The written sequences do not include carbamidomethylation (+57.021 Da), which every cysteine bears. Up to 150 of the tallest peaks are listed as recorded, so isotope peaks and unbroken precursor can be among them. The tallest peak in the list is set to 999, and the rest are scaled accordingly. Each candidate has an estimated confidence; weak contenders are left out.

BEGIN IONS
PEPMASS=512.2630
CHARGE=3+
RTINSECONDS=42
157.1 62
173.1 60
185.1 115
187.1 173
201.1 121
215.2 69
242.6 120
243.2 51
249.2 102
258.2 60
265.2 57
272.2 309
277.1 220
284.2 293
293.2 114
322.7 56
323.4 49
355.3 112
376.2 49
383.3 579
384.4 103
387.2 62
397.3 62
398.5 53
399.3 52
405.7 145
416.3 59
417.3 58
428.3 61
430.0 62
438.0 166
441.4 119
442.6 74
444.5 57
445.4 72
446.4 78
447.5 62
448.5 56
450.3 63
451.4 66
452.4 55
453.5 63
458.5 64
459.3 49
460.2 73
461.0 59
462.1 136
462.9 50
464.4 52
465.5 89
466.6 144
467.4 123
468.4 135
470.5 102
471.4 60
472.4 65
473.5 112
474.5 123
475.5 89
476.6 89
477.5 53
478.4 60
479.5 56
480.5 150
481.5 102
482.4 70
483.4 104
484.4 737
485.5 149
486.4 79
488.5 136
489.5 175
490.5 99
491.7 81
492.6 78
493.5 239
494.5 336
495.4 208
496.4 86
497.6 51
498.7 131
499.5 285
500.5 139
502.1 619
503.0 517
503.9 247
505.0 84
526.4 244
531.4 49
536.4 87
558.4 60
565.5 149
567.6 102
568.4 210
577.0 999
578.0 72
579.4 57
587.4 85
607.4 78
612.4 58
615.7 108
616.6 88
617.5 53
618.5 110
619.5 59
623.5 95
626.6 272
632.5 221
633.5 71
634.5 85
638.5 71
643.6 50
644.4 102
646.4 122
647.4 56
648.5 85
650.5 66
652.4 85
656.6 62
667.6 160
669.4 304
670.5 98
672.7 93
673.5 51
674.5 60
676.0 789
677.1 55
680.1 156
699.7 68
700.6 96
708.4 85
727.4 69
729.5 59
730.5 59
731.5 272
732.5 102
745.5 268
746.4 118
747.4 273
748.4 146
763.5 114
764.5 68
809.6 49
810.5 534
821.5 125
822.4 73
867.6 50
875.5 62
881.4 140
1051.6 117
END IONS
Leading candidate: AIVVPAEENQPDPR
How sure: very high
Molecular formula: C66H107N19O23
Calculated mass: 1533.7787 Da
Matched intensity: 26%
Bond coverage: 8 of 13
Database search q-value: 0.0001
Order not shown by the fragments: A1-I2, P5-E8, P13-R14
Labelled peaks: b2 (185.1); y2 (272.2); b3 (284.2); b4 (383.3); b4 iso1 (384.4); y3 (387.2); y4 (484.4); y4 iso1 (485.5); b10^2 (526.4); y10^2 (577.0); y5 (612.4); y11^2 (626.6); b12^2 (632.5); y12^2 (676.0); b8 (809.6); b10 (1051.6)

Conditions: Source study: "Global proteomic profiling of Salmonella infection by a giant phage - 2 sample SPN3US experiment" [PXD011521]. The protein sample was treated with trypsin for digestion. The data come from LTQ Orbitrap Velos. Fragment m/z values are accurate only to about 0.5.